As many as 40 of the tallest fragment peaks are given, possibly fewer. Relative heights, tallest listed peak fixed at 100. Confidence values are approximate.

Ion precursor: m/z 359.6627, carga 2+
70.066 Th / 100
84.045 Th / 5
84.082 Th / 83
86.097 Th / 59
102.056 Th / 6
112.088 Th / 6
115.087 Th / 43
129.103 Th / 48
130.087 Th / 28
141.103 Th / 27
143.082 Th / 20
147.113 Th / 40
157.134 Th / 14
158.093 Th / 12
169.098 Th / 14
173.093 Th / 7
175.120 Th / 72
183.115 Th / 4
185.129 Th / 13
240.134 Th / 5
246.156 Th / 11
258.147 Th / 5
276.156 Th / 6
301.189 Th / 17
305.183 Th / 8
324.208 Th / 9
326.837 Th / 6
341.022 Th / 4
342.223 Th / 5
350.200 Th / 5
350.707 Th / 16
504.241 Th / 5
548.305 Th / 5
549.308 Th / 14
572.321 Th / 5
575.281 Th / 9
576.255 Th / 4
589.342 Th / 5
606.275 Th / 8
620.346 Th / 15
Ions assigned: 147.11 -> y1 +K, 301.19 -> y3 +PG, 576.26 -> y5 +DC[Carbamidomethyl], 143.08 -> b2 +AA, 129.10 -> y1-H2O, 130.09 -> y1-NH3, 115.09 -> a2, 70.07 -> Imm-P, 84.08 -> Imm-K-NH3
Proposed peptides: {"AADC[Carbamidomethyl]PGK": "90%"}
Mods: carbamidomethylation on C4 | Calculated monoisotopic mass: 717.3116 Da | Precursor mass error: -1.0 ppm | Matched intensity: 50% | Cleavages seen: 3 of 6 | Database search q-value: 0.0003 | Protein match: Protein transport protein Sec24D (SEC24D, O94855) | Residues: 570-576 | Species: Homo sapiens

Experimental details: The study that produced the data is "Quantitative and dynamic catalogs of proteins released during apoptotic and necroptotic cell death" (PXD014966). Sample organism: Homo sapiens. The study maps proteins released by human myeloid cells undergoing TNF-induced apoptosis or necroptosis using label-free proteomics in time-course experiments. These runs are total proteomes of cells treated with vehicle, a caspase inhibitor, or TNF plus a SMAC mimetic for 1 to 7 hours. Urea denaturation and sonication, DTT reduction, iodoacetamide alkylation, LysC/trypsin overnight digestion, C18 StageTip cleanup; label-free LC-MS/MS on Orbitrap instruments. Proteolytic enzyme: trypsin. Fragment ions were generated by HCD.